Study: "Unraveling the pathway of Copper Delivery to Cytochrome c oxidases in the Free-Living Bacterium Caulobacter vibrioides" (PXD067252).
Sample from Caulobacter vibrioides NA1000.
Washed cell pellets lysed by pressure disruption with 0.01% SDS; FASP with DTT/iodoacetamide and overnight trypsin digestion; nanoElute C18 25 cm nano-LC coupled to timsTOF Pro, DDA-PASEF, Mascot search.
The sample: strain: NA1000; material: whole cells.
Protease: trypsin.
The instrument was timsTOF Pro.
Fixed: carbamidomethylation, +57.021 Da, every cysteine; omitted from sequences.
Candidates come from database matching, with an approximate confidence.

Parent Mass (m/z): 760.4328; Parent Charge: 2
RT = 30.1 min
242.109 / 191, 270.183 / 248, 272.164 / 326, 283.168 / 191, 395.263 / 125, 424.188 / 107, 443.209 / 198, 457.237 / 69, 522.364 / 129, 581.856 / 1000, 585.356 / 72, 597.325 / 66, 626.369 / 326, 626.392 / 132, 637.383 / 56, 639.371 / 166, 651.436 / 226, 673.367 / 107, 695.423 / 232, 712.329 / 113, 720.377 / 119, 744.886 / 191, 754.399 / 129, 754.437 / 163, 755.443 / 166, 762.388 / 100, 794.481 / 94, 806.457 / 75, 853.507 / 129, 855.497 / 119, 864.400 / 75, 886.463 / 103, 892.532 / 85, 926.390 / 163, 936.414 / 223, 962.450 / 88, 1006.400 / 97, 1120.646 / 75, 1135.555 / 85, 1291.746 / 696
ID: LDEPVIVGAPTRPR, probable, 90%
Mods: none
Explained intensity: 39%
Cleavages seen: 6 of 13
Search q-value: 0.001
Protein: Uncharacterized protein (CCNA_02452, A0A0H3CC50)
Order taken from the database: L1-D2, P4-I6, G8-A9, P10-P13
Marked peaks:
581.856  y11²⁺
1291.746  y12
626.369  y5
270.183  internal-IVG
754.437  y7
853.507  y8
673.367  b13²⁺
637.383  y12-H2O²⁺